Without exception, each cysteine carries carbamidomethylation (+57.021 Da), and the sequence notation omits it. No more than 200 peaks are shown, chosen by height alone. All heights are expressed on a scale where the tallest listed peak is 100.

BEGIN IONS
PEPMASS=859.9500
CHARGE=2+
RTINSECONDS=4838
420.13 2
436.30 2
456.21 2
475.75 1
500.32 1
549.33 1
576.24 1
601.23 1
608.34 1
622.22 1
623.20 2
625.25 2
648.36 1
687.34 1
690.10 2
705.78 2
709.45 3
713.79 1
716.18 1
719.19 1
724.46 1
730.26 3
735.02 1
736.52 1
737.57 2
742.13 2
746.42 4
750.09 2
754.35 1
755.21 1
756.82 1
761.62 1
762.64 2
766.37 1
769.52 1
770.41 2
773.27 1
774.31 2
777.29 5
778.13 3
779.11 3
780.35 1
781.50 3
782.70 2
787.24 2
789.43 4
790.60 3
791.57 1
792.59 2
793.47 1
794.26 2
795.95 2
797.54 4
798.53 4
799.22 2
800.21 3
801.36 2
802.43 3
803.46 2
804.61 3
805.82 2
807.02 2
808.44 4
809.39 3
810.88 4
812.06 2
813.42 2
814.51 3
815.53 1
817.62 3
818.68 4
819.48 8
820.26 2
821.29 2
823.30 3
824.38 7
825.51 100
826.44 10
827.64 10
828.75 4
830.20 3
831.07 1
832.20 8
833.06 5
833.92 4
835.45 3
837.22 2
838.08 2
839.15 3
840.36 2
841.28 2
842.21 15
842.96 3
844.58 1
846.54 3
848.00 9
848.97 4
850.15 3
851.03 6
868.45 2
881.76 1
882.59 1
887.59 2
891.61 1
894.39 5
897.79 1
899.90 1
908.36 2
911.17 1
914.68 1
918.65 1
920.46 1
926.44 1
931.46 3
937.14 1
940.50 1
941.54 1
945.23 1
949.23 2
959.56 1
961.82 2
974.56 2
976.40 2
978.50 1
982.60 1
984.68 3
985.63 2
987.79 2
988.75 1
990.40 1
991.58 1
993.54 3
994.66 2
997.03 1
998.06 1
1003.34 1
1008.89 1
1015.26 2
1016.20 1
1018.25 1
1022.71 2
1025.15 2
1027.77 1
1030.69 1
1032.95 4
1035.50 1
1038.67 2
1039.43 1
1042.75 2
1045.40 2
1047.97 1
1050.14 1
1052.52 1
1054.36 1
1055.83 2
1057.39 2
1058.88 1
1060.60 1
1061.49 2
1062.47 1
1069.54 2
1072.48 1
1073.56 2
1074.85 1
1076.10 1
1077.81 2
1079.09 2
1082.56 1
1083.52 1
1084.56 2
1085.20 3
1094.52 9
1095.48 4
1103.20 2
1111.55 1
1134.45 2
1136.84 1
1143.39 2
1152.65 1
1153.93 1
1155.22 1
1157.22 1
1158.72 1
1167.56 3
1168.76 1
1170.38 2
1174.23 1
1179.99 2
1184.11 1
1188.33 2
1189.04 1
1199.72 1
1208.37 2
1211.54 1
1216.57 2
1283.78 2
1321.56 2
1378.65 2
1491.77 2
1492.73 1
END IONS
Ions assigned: y8 = 894.39; y9 +V = 993.54; y10 +T = 1094.52; b6 = 625.25; b8 +TV = 825.51; b7-NH3 = 709.45; b8-NH3 = 808.44; b8-NH3 isotope = 809.39; b8 isotope = 826.44; y9 isotope = 994.66; y10 isotope = 1095.48
Rank 1: VQLGNITVDMVLGGM(ox)R, 65% or VQLGNITVDM(ox)VIGGMR, 25% or VQLGNITVDMVIGGM(ox)R, 5%
Neutral mass: 1717.885 Da

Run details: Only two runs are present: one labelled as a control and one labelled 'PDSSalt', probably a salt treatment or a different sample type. Proteolysis: trypsin. Tandem mass spectra were obtained by CID. Fragment tolerance: 0.5 m/z.